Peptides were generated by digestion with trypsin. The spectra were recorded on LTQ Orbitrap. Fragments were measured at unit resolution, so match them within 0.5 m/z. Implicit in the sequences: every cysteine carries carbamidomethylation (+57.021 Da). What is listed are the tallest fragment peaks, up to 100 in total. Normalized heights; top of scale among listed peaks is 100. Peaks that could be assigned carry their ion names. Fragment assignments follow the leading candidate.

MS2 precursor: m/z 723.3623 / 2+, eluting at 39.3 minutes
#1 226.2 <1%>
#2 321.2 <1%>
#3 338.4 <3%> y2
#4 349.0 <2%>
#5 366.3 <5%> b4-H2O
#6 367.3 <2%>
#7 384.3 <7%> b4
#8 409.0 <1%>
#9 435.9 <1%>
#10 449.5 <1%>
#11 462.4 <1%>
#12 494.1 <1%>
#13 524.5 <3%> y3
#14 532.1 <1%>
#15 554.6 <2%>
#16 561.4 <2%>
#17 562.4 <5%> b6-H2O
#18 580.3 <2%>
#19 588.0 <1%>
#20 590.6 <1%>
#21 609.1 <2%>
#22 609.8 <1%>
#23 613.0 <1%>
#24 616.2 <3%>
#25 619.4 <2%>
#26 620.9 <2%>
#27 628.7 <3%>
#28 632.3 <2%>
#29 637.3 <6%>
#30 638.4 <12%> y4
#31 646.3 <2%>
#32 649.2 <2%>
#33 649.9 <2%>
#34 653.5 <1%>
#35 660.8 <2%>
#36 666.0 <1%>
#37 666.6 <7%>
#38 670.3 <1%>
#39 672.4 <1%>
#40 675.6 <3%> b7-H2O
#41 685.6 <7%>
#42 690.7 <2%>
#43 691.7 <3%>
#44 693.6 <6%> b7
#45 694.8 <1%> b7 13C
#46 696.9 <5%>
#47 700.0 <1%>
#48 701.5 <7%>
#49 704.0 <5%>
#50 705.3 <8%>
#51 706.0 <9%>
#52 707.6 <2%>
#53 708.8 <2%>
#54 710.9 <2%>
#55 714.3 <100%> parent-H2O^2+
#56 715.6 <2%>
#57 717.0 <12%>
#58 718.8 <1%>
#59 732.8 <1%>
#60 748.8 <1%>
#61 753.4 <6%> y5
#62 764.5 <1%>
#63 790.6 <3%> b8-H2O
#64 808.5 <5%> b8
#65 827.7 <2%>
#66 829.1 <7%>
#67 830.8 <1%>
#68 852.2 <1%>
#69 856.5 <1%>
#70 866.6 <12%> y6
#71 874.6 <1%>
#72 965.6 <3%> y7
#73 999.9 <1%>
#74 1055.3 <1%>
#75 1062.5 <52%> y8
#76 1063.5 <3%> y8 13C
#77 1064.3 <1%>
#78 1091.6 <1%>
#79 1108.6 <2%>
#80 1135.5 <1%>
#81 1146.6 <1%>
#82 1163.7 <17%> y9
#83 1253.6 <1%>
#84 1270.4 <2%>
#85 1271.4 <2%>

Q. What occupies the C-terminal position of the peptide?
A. The residue is arginine (R).

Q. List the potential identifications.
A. GPQTPVLDNWYR
Confidence: 99%
Next best: none found

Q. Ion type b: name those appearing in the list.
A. b4, b7 and b8.

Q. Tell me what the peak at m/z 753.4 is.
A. m/z: 753.4 | Ion: y5 | Description: the last 5 residues (DNWYR), charge 1+

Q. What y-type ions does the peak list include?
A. y2, y3, y4, y5, y6, y7, y8 and y9.